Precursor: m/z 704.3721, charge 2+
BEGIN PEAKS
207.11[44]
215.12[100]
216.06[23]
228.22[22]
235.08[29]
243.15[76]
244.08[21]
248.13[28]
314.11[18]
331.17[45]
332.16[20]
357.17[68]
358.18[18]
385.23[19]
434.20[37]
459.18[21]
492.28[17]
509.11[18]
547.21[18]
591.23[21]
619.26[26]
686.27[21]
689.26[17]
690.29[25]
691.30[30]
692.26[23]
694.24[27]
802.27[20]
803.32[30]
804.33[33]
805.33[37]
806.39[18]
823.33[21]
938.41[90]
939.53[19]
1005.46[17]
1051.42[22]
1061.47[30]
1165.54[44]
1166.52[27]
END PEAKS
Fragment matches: 248.13 -> y2, 434.20 -> y4, 547.21 -> y5, 694.24 -> y6, 823.33 -> y7, 938.41 -> y8, 1051.42 -> y9, 1165.54 -> y10, 243.15 -> b2, 357.17 -> b3, 1061.47 -> b9, 215.12 -> a2, 686.27 -> a6, 358.18 -> b3 isotope, 939.53 -> y8 isotope, 1166.52 -> y10 isotope
ID: LENIDEFLSVTK
Match confidence: confident
Alternative assignments: n/a
Elemental formula: C63H102N14O22; Theoretical neutral mass: 1406.7293 Da; Explained intensity: 52%; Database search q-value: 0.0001; Protein: ATP-dependent DNA helicase PcrA (pcrA, O34580); Species: Bacillus subtilis; Stretches of unproven order: L1-E2, T11-K12

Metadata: Species of origin: Bacillus subtilis subsp. subtilis NCIB 3610 = ATCC 6051 = DSM 10. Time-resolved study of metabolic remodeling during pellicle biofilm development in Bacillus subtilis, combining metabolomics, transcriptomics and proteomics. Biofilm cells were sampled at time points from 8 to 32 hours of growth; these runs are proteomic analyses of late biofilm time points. Sample details: strain: NCIB 3610; material: pellicle biofilm cells; time: 32 h. The enzyme used for digestion was trypsin. Fragmentation method: HCD. Expect fragment mass errors of up to 0.5 m/z.